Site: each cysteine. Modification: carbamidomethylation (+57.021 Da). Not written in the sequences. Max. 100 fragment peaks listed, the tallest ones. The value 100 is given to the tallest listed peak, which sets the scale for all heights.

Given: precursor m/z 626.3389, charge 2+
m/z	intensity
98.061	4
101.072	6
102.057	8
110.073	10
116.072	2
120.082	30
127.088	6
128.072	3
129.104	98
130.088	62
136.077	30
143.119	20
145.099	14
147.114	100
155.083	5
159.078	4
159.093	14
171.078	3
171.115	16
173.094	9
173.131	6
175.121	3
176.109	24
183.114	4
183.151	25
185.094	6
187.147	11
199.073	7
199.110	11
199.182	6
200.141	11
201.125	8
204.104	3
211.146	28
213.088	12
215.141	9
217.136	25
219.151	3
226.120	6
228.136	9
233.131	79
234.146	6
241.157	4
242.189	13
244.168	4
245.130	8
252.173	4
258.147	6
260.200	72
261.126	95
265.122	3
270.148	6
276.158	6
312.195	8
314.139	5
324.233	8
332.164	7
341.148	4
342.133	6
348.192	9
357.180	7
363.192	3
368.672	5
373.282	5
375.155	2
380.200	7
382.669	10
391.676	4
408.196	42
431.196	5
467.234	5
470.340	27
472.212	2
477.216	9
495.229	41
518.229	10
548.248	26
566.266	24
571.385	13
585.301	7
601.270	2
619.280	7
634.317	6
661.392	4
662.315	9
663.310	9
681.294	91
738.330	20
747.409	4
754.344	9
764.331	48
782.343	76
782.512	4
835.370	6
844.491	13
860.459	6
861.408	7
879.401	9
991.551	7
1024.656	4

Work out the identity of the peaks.
147.11,y1
260.20,y2
373.28,y3
470.34,y4
342.13,b5^2
782.34,b6
391.68,b6^2
879.40,b7
129.10,y1-H2O
130.09,y1-NH3
242.19,y2-H2O
585.30,b5-H3PO4
619.28,b5-CH4SO
764.33,b6-H2O
382.67,b6-H2O^2
861.41,b7-H2O
431.20,b7-H2O^2
261.13,a2
324.23,internal-PLI

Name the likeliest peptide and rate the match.
(+42.01)-M(+15.99)VVS(+79.97)KVPLIK
Conf.: 98%